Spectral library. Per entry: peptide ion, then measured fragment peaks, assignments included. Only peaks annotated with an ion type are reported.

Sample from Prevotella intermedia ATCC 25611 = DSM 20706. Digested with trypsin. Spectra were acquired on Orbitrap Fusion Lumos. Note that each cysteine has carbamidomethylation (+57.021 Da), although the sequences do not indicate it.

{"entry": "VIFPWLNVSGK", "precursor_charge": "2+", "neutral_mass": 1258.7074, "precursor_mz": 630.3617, "mz_array": [1047.56,900.49,803.44,617.36,610.33,524.28,511.27,504.28,450.75,390.23,358.21,291.17,244.13,213.16,185.16,159.09,129.10,120.08], "intensity_array": [409,999,472,416,121,334,135,237,804,114,351,127,249,895,960,592,646,423], "assignment": ["y9","y8","y7","y6","internal-PWLNV","y9^2","internal-PWLN","y5","y8^2","y4","internal-IFP","y3","y5-NH3^2","b2","a2","imm(W)","y1-H2O","imm(F)"]}
Confidence: 0.99

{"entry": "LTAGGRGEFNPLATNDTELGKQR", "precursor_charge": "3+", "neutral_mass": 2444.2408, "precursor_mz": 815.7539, "mz_array": [1442.76,1345.70,1284.67,1256.67,1232.62,1215.60,1214.62,1213.63,1185.64,1166.58,1161.58,1144.56,1143.57,1116.56,1116.06,1107.55,1060.54,1043.51,1003.49,986.47,985.48,975.50,946.49,929.47,889.45,831.47,810.08,742.38,730.42,721.88,713.38,616.81,607.82,607.32,601.38,598.81,581.30,550.78,542.27,541.77,530.77,502.25,493.74,493.25,488.29,431.27,416.24,303.18,282.18,268.17,215.14,211.14,197.13,187.14,183.15,175.12], "intensity_array": [41,50,92,42,559,149,131,92,59,42,465,90,34,107,70,34,270,66,999,68,27,69,188,27,90,255,56,67,92,72,31,45,41,33,162,34,72,194,61,32,38,220,82,62,156,28,51,55,49,31,95,73,40,94,106,57], "assignment": ["y13","y12","b13","a13","y11","y11-NH3","y11-H2O","b12","a12","y22^2","y10","y10-NH3","y10-H2O","y21^2 iso1","y21^2","y21-NH3^2","y9","y9-NH3","b10","b10-NH3","b10-H2O","a10","y8","y8-NH3","b9","y7","p-NH3^3","b8","y6","y13^2","y13-NH3^2","y11^2","b12^2 iso1","b12^2","y5","b12-NH3^2","y10^2","b11^2","b11-NH3^2","b11-H2O^2","y9^2","b10^2","b10-NH3^2","b10-H2O^2","y4","y3","y7^2","y2","internal-PLA","b3-H2O","b2","internal-PL","b2-H2O","a2","internal-PL-CO","y1"]}
Confidence: 0.99

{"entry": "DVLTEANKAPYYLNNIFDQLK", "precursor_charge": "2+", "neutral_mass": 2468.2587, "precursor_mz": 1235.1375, "mz_array": [1911.99,1840.94,1726.92,1598.82,1527.79,1510.76,1430.73,1365.67,1267.67,1202.60,1104.61,991.52,942.49,924.48,877.48,765.35,763.43,651.31,650.35,629.32,611.30,558.28,540.27,503.28,429.23,424.19,411.22,391.16,388.25,371.23,370.24,342.18,328.19,314.18,302.13,263.10,260.20,244.09,231.10,215.14,215.10,197.13,187.11,147.11,136.08,129.10], "intensity_array": [127,139,150,520,999,139,117,157,181,94,141,257,772,408,165,107,153,118,483,172,192,124,390,174,242,157,294,138,135,166,125,142,283,113,124,107,168,99,115,105,519,174,174,162,184,267], "assignment": ["y16","y15","y14","y13","y12","y12-NH3","y11","b12","y10","b11","y9","y8","b9","b9-H2O","y7","internal-PYYLNN","y6","internal-PYYLN","y5","b6","b6-H2O","b5","b5-H2O","y4","b4","internal-PYY","b4-H2O","internal-FDQ","y3","y3-NH3","y3-H2O","internal-LNN","b3","internal-ANK","internal-TEA","internal-FD","y2","internal-DQ","internal-TE","internal-LT","b2","internal-LT-H2O","a2","y1","imm(Y)","y1-H2O"]}
Confidence: 0.99

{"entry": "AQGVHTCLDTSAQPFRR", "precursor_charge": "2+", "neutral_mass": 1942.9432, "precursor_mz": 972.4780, "mz_array": [1769.84,1571.73,1434.67,1369.61,1333.62,1060.51,982.44,963.97,963.47,962.51,945.49,872.93,864.41,794.88,786.37,754.33,594.30,576.29,558.31,493.25,465.26,257.12,239.11,200.10,175.12,110.07], "intensity_array": [128,117,126,117,170,98,487,999,339,532,212,102,97,235,136,121,93,94,150,140,141,160,131,72,430,234], "assignment": ["b16","y13-NH3","y12-NH3","b13","y11-NH3","y9-NH3","b9","p-NH3^2","p-H2O^2","y8","y8-NH3","y15^2","y15-NH3^2","y13^2","y13-NH3^2","b7","b6","b6-H2O","y4-NH3","b5","a5","b3","b3-H2O","b2","y1","imm(H)"]}
Confidence: 0.99

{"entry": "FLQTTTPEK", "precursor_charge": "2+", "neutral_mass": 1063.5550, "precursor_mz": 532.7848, "mz_array": [917.50,804.42,787.39,786.41,676.36,575.31,474.26,456.25,393.71,389.22,373.21,355.20,276.16,261.16,258.15,242.15,233.17,230.12,227.10,212.10,199.11,147.11,130.09,129.10,120.08,101.07,86.10,84.04], "intensity_array": [61,306,261,104,291,103,105,20,127,28,664,40,34,152,27,41,780,34,94,22,38,94,35,45,999,192,219,44], "assignment": ["y8","y7","y7-NH3","y7-H2O","y6","y5","y4","y4-H2O","y7-H2O^2","b3","y3","y3-H2O","y2","b2","y2-H2O","internal-LQ","a2","internal-QT","internal-PE","internal-QT-H2O","internal-TP","y1","y1-NH3","y1-H2O","imm(F)","imm(Q)","imm(L/I)","imm(E-H2O)"]}
Confidence: 0.99